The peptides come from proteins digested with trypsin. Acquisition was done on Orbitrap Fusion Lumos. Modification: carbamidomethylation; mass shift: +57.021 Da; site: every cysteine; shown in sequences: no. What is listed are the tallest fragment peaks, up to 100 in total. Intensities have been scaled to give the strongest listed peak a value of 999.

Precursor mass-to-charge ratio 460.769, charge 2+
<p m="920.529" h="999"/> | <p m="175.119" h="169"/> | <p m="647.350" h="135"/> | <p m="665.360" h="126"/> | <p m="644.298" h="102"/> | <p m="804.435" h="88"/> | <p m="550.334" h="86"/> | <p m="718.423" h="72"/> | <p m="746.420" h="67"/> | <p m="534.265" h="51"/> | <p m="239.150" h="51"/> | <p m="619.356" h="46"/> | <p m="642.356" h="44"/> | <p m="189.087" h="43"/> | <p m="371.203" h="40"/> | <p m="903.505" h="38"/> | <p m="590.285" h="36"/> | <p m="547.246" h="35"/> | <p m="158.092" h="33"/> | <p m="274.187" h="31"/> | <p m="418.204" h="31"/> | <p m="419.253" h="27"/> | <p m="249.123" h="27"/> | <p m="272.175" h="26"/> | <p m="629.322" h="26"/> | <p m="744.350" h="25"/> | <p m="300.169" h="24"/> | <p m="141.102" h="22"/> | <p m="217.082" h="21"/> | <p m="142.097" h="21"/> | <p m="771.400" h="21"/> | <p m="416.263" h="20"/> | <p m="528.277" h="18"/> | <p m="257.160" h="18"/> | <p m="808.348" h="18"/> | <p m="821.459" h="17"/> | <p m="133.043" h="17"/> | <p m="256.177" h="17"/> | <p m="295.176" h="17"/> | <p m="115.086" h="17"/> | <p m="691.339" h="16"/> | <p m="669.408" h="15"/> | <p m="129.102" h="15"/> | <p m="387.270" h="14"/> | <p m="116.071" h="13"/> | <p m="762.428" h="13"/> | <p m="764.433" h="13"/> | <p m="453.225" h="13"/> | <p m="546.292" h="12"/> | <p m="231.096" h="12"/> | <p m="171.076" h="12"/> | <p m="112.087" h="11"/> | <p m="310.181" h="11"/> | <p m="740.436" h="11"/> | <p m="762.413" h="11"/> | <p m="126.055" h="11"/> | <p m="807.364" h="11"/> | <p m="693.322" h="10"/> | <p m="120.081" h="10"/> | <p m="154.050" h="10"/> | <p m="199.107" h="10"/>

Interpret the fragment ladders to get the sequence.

The precursor sits at m/z 460.769 with charge 2+, so the neutral mass is 919.523 Da.

y ladder, read from the C-terminal end, beginning with water plus a proton (19.018):
y1 175.119: +156.101 = R
y2 274.187: +99.068 = V
y3 387.270: +113.083 = L/I
y4 550.334: +163.064 = Y
y5 665.360: +115.026 = D
y6 821.459: +156.099 = R
Final y -> MH+: 99.07 = V

Reading the b ions from the N-terminus, with a proton (1.007) as the start:
b2 256.177: +255.170 = a gap (could be R + V, in either order)
b3 371.203: +115.026 = D
b4 534.265: +163.062 = Y
b5 647.350: +113.085 = L/I
b6 746.420: +99.070 = V
From the final b ion to the full peptide (MH+, water subtracted): 156.10 = R

The peptide VRDYLVR is the match, with a theoretical mass of 919.524 Da. Caveat: nothing in these steps tells L from I.

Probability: 0.99
Fragment ions: imm. R-NH3 at 112.087; y1-NH3 at 158.092; y1 at 175.119; b2-NH3 at 239.150; b2 at 256.177; y2-NH3 at 257.160; y2 at 274.187; b3 at 371.203; y3 at 387.270; b4 at 534.265; y4 at 550.334; a5 at 619.356; b5 at 647.350; y5 at 665.360; a6 at 718.423; b6 at 746.420; y6-NH3 at 804.435; y6 at 821.459; p at 920.529